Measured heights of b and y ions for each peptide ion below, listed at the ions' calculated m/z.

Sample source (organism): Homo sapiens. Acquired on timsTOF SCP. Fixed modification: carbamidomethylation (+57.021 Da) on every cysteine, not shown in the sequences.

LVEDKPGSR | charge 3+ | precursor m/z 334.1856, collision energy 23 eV
319.172	17	y3
416.225	100	y4
544.320	34	y5
659.347	33	y6
788.390	14	y7

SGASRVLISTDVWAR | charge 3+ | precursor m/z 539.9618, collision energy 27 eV
216.098	17	b3
230.119	50	b5++
246.156	42	y2
279.653	64	b6++
303.130	32	b4
374.193	19	y6++
392.737	61	b8++
432.235	43	y3
459.231	42	b5
531.304	77	y4
544.291	76	b11++
558.299	25	b6
646.331	69	y5
658.378	17	y11++
671.383	100	b7
701.894	51	y12++
737.412	15	y13++
747.378	39	y6
765.923	46	y14++
784.468	50	b8
834.410	37	y7
871.500	48	b9
947.495	7	y8

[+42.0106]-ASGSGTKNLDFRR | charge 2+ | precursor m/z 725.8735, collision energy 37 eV
402.162	98	b5
478.288	100	y3
503.210	69	b6
706.399	95	y5
858.432	93	b9
973.458	18	b10
1276.628	75	b12

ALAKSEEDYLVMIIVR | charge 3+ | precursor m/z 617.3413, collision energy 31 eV
384.261	33	b4
387.271	31	y3
471.293	32	b5
500.355	100	y4
600.335	6	b6
631.396	71	y5
690.366	49	y11++
729.378	24	b7
730.464	68	y6
843.548	12	y7
844.405	28	b8
1007.468	29	b9
1120.552	16	b10
1219.620	46	b11

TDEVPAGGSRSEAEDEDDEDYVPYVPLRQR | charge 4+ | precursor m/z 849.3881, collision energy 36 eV
217.082	26	b2
346.124	66	b3
384.746	69	y6++
445.193	100	b4
514.804	30	y8++
542.246	36	b5
669.415	27	y5
670.304	41	b7
825.418	56	y13++
1028.600	24	y8
1057.491	41	b11

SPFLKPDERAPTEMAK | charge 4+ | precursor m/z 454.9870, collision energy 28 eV
218.150	64	y2
332.160	42	b3
349.190	43	y3
516.761	100	y9++
571.304	56	b10++
574.274	59	y10++
579.281	54	y5
619.830	63	b11++
622.801	91	y11++
686.848	90	y12++
747.371	76	y7
903.472	28	y8
1032.514	55	y9
1244.594	18	y11

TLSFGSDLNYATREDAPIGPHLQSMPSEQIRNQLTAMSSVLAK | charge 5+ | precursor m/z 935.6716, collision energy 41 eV
215.139	83	b2
302.171	100	b3
331.234	45	y3
517.334	64	y5
708.320	58	b7
806.444	75	y8
1053.510	29	b20++
1096.064	96	y20++

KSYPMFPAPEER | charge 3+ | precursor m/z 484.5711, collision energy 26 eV
265.632	57	y4++
304.162	53	y2
349.677	47	y6++
379.198	16	b3
433.204	45	y3
476.250	17	b4
530.257	100	y4
601.294	32	y5
607.291	7	b5
698.347	65	y6
754.359	14	b6

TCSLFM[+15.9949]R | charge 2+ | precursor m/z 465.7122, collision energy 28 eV
262.086	44	b2
322.154	31	y2
349.118	61	b3
469.223	89	y3
582.307	21	y4
669.339	100	y5
829.370	23	y6